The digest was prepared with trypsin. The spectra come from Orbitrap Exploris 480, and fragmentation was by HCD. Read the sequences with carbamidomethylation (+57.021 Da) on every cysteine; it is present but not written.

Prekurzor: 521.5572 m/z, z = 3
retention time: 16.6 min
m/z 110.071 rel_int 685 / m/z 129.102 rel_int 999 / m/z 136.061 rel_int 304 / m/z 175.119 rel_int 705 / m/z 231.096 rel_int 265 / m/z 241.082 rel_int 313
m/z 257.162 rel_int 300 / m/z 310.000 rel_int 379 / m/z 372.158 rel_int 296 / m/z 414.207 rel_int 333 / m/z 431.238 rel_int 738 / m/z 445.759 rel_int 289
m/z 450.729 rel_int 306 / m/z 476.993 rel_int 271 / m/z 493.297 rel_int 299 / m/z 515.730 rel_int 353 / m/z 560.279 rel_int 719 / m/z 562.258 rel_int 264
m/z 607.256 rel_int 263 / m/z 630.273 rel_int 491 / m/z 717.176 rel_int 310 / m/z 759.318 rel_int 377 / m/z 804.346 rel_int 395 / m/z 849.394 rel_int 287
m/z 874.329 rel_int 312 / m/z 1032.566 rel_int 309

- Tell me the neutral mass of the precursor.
  1561.650 Da, where the mass equals 3 times (m/z − 1.00728).

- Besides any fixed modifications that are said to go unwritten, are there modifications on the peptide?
  No modification to report.

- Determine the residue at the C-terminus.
  R (arginine).

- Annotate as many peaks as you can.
  * 175.119 = y1+
* 257.162 = b2+
* 414.207 = y3-NH3+
* 431.238 = y3+
* 560.279 = y4+
* 630.273 = b5+
* 759.318 = b6+
* 804.346 = y6+
* 874.329 = b7+

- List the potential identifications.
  {"KQEEDEDEEQQR": "99%"}

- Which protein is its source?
  Beta-conglycinin alpha subunit 1 (CG-3, P0DO16, Glycine max), residues 166 to 177; the same sequence is also encoded elsewhere (other genes: 2).

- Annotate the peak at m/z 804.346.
  The peak at m/z 804.346 belongs to y6+, i.e. the last 6 residues (DEEQQR), charge 1+.

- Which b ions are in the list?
  b2, b5, b6 and b7.